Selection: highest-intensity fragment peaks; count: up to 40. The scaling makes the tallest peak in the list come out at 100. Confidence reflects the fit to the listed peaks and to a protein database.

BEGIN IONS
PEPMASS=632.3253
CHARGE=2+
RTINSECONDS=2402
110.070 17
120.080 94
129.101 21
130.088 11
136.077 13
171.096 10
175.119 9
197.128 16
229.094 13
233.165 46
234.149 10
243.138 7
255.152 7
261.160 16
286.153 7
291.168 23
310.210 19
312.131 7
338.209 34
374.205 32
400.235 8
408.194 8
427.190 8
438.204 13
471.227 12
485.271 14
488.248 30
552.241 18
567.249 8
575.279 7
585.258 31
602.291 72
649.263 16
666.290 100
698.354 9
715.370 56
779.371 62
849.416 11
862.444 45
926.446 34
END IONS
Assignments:
m/z 666.290: y6
m/z 120.080: immonium F
m/z 602.291: y6-CH4SO
m/z 779.371: y7
m/z 233.165: int IF-CO
m/z 862.444: y8-CH4SO
m/z 926.446: y8
m/z 338.209: b3
m/z 374.205: y4-CH4SO
m/z 488.248: y5-CH4SO
m/z 291.168: y3
m/z 129.101: y1-H2O
m/z 310.210: a3
m/z 552.241: y5
m/z 649.263: y6-NH3
m/z 197.128: a2
m/z 261.160: int IF
m/z 485.271: b4
m/z 229.094: int NN
m/z 438.204: y4
m/z 130.088: y1-NH3
m/z 234.149: y2
Leading candidate: (-17.03)-QIIFINNM(+15.99)GSK (prob. 99%)
Modifications: cyclisation to pyroglutamate on the N-terminus and oxidation on M8
Formula: C56H90N14O17S
Share of listed intensity explained: 76%
Bonds covered: 7 of 10
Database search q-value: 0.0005
Source protein: Lipocalin/cytosolic fatty-acid binding domain-containing protein (LOC103347146, A0A5F9D7J5)
Location: 115-125
Species: Oryctolagus cuniculus
Measured neutral mass: 1262.636 Da

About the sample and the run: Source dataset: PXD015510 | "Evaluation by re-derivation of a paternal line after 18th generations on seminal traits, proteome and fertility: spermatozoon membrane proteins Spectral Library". The origin of the sample is Oryctolagus cuniculus cuniculus. Sample details: strain: paternal line R; material: spermatozoa. Enzyme used for proteolysis: trypsin. Instrument for these spectra: TripleTOF 5600.